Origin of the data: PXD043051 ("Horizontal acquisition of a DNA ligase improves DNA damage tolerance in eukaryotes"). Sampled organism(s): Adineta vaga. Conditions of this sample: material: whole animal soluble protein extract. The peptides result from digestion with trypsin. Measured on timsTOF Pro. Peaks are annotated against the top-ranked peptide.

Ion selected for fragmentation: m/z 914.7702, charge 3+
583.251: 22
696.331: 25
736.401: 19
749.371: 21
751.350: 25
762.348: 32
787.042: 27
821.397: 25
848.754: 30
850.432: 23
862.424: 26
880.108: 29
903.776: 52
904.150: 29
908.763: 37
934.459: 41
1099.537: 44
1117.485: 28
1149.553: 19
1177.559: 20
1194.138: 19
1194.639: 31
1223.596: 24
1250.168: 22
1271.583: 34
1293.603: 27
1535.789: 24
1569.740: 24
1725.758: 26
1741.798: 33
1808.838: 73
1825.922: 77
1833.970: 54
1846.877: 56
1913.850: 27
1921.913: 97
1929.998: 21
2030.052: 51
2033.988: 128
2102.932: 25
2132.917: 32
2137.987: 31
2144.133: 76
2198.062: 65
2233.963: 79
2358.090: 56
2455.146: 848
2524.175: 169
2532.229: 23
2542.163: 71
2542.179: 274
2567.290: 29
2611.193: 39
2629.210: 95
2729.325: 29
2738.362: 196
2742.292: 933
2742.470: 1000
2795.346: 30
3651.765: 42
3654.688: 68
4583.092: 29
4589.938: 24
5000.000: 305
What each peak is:
583.251 y4
696.331 y5
762.348 y12 2+
1808.838 y15
1921.913 y16
2198.062 y18
1099.537 y18 2+
2358.090 y19
2455.146 y20
2542.179 y21
1271.583 y21 2+
2629.210 y22
821.397 b7
934.459 b8
2524.175 y21-H2O
2611.193 y22-H2O
908.763 precursor-H2O 3+
2742.292 precursor
ID: LSSPC(cam)YILGDIHGNYQDLLC(cam)FEK
How sure: 0.45
Next best: LSSPC(cam)YILGDIHGNYQDLIC(cam)FEK [0.45]
Precursor neutral mass: 2741.289 Da